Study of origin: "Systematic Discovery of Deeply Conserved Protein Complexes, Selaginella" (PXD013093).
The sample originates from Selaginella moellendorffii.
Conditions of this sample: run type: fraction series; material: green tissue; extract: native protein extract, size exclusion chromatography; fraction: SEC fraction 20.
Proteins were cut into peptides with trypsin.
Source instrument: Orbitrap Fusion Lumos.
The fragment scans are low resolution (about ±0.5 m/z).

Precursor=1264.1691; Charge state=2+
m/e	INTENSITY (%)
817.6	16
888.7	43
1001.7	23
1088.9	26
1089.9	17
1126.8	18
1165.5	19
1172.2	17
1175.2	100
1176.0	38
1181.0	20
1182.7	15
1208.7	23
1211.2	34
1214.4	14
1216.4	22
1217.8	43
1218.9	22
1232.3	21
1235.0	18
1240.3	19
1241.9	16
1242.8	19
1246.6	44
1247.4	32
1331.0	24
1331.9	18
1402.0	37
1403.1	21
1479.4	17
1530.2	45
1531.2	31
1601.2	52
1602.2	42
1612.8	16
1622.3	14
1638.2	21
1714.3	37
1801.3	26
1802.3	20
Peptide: QALAASNASLAQALESIALEDLEAK (prob. 90%)
Mods: none | Elemental formula: C108H183N29O40 | Cleavages seen: 11 of 24 | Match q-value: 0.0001 | Organism: Selaginella moellendorffii | Measured neutral mass: 2526.324 Da | Residues the ladder does not order: Q1-A8, L19-K25
Peak labels:
817.6: y7
888.7: y8
1001.7: y9
1088.9: y10
1217.8: y11
1331.0: y12
1402.0: y13
1530.2: y14
1601.2: y15
1714.3: y16
1801.3: y17
1126.8: b12
1181.0: b13-NH3
1089.9: y10 M+1
1218.9: y11 M+1
1331.9: y12 M+1
1403.1: y13 M+1
1531.2: y14 M+1
1602.2: y15 M+1
1802.3: y17 M+1